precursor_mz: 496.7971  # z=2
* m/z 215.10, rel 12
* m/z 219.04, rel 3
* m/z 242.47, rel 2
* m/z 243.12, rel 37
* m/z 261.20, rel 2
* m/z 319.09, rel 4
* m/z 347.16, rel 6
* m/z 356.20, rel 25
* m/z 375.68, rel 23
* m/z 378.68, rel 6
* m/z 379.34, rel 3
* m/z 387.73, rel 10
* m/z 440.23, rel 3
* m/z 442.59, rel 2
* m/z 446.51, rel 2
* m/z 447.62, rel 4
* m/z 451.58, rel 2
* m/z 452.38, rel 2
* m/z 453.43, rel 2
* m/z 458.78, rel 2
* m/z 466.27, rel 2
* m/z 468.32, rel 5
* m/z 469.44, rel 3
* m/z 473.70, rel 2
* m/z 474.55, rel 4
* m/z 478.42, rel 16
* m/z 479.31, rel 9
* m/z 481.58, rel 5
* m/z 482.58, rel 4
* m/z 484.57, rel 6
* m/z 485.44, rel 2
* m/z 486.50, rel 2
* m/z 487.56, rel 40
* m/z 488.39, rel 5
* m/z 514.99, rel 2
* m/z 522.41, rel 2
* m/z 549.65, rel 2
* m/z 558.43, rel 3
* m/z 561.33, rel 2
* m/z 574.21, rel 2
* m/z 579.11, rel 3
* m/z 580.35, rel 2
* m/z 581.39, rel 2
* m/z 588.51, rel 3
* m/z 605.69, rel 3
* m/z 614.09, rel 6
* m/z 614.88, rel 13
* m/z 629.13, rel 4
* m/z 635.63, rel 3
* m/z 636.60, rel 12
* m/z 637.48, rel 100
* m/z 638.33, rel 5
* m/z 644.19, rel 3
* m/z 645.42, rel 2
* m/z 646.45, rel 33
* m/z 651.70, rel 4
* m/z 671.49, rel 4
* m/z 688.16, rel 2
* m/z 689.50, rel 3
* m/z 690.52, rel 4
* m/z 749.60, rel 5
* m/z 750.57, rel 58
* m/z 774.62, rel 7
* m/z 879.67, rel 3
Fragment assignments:
mz,ion
215.10,a2+
243.12,b2+
356.20,b3+
375.68,y7++
452.38,y4-NH3+
487.56,parent-H2O++
522.41,y5-H2O+
637.48,y6+
638.33,y6+ 13C
750.57,y7+
879.67,y8+
Sequence: LELPASNIK(+8.01), probability 0.98
Molecular formula: C38[13C]6H77N9[15N]2O14
Precursor mass error: +0.3 ppm
Intensity explained: 56%
Bonds covered: 3 of 8
Organism: Staphylococcus aureus

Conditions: Derived from Staphylococcus aureus subsp. aureus str. Newman. Digestion: trypsin. MS/MS fragmentation: CID. The fragment scans are low resolution (about ±0.5 m/z).